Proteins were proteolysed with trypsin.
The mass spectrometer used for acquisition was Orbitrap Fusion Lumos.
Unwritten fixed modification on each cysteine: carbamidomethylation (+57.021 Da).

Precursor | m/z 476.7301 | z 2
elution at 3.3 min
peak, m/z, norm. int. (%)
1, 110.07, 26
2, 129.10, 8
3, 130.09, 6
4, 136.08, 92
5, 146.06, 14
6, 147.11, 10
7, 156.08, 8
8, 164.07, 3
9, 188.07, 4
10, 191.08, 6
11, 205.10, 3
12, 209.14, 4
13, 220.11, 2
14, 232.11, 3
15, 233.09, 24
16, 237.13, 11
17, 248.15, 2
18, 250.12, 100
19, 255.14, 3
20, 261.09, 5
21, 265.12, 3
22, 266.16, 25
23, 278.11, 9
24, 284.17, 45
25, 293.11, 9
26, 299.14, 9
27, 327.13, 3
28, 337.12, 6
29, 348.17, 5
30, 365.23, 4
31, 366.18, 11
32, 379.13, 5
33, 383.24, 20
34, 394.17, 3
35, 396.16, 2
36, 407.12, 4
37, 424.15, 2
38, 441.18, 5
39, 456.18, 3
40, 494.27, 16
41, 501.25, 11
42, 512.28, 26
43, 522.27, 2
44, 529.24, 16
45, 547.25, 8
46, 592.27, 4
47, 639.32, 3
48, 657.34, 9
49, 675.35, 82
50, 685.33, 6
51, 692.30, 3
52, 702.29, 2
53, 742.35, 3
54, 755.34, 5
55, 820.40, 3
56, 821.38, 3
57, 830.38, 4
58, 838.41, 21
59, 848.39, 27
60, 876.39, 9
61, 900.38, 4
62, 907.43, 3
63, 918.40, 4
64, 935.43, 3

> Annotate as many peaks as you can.
110.07: immonium H | 129.10: y1-H2O | 130.09: y1-NH3 | 136.08: immonium Y | 147.11: y1 | 209.14: internal-VH-CO | 237.13: internal-VH | 250.12: a2 | 261.09: b2-NH3 | 265.12: internal-YE-CO | 266.16: y2-H2O | 278.11: b2 | 284.17: y2 | 293.11: internal-YE | 299.14: internal-YY-CO | 327.13: internal-YY | 348.17: internal-EVH-H2O | 365.23: y3-H2O | 366.18: internal-EVH | 383.24: y3 | 424.15: b3-NH3 | 441.18: b3 | 456.18: internal-YYE | 494.27: y4-H2O | 512.28: y4 | 529.24: internal-YEVH | 657.34: y5-H2O | 675.35: y5 | 820.40: y6-H2O | 821.38: y6-NH3 | 838.41: y6

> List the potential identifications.
1) NYYEVHK (very high)